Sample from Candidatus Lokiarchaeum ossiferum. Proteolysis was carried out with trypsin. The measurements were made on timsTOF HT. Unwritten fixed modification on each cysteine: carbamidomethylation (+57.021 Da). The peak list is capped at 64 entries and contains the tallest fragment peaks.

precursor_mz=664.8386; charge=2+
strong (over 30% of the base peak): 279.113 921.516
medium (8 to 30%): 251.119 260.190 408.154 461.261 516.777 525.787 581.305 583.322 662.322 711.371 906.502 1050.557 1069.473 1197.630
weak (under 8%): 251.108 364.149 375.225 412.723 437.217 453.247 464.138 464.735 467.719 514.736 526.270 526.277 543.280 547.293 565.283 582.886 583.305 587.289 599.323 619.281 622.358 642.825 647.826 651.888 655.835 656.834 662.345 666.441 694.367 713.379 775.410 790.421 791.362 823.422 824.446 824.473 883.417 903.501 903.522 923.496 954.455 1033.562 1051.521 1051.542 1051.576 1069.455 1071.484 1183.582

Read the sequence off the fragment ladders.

Charge 2+ and m/z 664.8386 put the neutral mass of the precursor at 1327.663 Da.

From a start of water plus a proton (19.018), the y ions read from the C-terminal end:
y ion 375.225: +356.207 = a stretch that the mass alone does not identify
y ion 583.322: +208.097 = a gap that may be A + H (this step gives no order)
y ion 711.371: +128.049 = Q
y ion 824.473: +113.102 = L/I
y ion 921.516: +97.043 = P
y ion 1050.557: +129.041 = E
y ion 1197.630: +147.073 = F
What is left from the last y ion to MH+: 131.04 = M

In the b series, reading runs from the N-terminus and begins at a proton (1.007):
b2 279.113: +278.106 = a gap that may be D + Y, or F + M (this step gives no order)
b3 408.154: +129.041 = E
b ion 883.417: +475.263 = a stretch that the mass alone does not identify
b ion 954.455: +71.038 = A
b ion 1069.473: +115.018 = D
From the final b ion to the full peptide (MH+, water subtracted): 241.19 = a gap that may be K + L/I (this step gives no order)

Given the precursor mass, the b ion at 883.417 and the y ion at 583.322 break bonds that are 137.06 apart: H

Sequence with mass gaps: MFEPLQHAD<241.19>. L stands for leucine or isoleucine, which have the same mass.

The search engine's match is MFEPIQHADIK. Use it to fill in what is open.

IK accounts for the 241.19 gap (calc. 241.179).
Total: 1327.659 Da calculated, 1327.663 Da from the precursor.

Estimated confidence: very high
Assignments: a2 (251.12); b2 (279.11); y3 (375.23); b3 (408.15); internal HADI (437.22); y8 2+ (461.26); y9-H2O 2+ (516.78); y9 2+ (525.79); y5 (583.32); y10 2+ (599.32); parent-H2O 2+ (655.84); y6 (711.37); y7 (824.47); b7 (883.42); y8-H2O (903.50); y8 (921.52); b8 (954.46); y9 (1050.56); b9 (1069.47); y10 (1197.63)